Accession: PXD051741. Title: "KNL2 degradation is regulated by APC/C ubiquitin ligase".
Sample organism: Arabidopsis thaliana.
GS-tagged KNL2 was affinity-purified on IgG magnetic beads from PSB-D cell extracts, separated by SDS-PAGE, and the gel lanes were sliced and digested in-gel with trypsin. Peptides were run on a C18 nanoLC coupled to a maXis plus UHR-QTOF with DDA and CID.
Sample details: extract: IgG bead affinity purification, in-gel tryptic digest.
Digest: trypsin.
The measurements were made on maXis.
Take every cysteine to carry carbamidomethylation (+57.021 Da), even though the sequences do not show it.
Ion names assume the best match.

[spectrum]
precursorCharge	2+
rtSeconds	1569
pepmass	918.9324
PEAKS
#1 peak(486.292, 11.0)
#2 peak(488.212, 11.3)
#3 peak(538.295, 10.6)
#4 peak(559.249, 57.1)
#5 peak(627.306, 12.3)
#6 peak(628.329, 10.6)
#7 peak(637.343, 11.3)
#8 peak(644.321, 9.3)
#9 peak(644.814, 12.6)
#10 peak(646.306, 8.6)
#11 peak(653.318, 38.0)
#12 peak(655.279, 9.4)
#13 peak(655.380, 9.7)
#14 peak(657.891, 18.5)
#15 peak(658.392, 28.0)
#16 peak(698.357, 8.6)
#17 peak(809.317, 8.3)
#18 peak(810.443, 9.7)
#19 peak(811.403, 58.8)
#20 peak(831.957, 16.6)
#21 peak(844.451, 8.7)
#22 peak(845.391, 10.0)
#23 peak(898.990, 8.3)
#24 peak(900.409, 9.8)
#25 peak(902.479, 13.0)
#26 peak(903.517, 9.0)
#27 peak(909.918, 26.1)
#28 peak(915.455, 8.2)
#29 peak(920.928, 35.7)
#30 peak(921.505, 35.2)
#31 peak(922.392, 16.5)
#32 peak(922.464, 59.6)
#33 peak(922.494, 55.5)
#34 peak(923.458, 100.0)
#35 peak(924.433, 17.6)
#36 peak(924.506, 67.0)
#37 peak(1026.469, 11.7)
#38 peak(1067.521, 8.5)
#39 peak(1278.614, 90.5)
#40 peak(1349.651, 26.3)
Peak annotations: 811.403 y8, 1067.521 y10, 1278.614 y12, 1349.651 y13, 845.391 y16(2+), 488.212 b4, 559.249 b5, 1026.469 b9, 909.918 parent-18(2+)
Peptide candidates: {"FPDQAPNQQPSGPSPNR": "90%"}
Elemental formula: C78H117N25O27; Error: -2.6 ppm; Explained intensity: 31%; Backbone bonds with an ion: 5 of 16; Stretches of unproven order: P2-Q4, P6-N7, P10-R17